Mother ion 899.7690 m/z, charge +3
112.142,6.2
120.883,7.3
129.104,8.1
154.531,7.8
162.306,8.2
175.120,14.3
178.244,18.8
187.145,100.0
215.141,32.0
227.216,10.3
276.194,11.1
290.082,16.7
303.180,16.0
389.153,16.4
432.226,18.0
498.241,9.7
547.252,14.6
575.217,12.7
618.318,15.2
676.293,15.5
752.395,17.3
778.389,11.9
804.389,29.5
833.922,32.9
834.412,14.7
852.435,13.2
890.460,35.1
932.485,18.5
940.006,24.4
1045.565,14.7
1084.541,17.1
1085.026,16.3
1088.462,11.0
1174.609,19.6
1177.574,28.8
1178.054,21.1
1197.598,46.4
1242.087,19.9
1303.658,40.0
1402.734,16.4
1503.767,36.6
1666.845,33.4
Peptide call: TLEGEC[+57.0215]EVLYTVEEIKKEDEQR, very high, 99%
Molecular formula: C114H185N29O44S; Calculated mass: 2696.2851 Da; Intensity explained: 71%; Bond coverage: 18 of 21; Protein: Vitellogenin-6 (vit-6, P18948); Location: 187-208; Organism: Caenorhabditis elegans; Observed mass: 2696.285 Da
Annotated peaks:
112.142,6.2 <?>
120.883,7.3 <?>
129.104,8.1 <?>
154.531,7.8 <?>
162.306,8.2 <?>
175.120,14.3 <y1+>
178.244,18.8 <?>
187.145,100.0 <a2+>
215.141,32.0 <b2+>
227.216,10.3 <?>
276.194,11.1 <?>
290.082,16.7 <internal EC[+57.0215]>
303.180,16.0 <y2+>
389.153,16.4 <internal C[+57.0215]EV>
432.226,18.0 <y3+>
498.241,9.7 <?>
547.252,14.6 <y4+>
575.217,12.7 <?>
618.318,15.2 <?>
676.293,15.5 <y5+>
752.395,17.3 <y12++>
778.389,11.9 <?>
804.389,29.5 <y6+>
833.922,32.9 <y13++>
834.412,14.7 <?>
852.435,13.2 <?>
890.460,35.1 <y14++>
932.485,18.5 <y7+>
940.006,24.4 <y15++>
1045.565,14.7 <y8+>
1084.541,17.1 <y17++>
1085.026,16.3 <?>
1088.462,11.0 <?>
1174.609,19.6 <y9+>
1177.574,28.8 <y19++>
1178.054,21.1 <?>
1197.598,46.4 <?>
1242.087,19.9 <y20++>
1303.658,40.0 <y10+>
1402.734,16.4 <y11+>
1503.767,36.6 <y12+>
1666.845,33.4 <y13+>

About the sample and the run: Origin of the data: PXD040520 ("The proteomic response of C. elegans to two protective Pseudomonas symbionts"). Organism of origin: Caenorhabditis elegans. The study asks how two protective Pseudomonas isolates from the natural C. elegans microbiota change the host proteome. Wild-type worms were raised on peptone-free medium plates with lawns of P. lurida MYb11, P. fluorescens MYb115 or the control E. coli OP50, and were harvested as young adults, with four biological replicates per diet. About 1,500 worms per replicate were lysed with SDS/guanidinium buffer, sonicated with glass beads, reduced, alkylated and digested by SP3. Label-free DDA HCD nanoLC-MS/MS used a 2 h gradient on a 50 cm C18 column with an Orbitrap Fusion Lumos. Sample conditions: material: whole body; genotype: wild type; treatment: Pseudomonas lurida MYb11; time: 12 h post L4 (young adult); medium: peptone-free medium plates. The protease here was trypsin. Acquired on Orbitrap Fusion Lumos with HCD.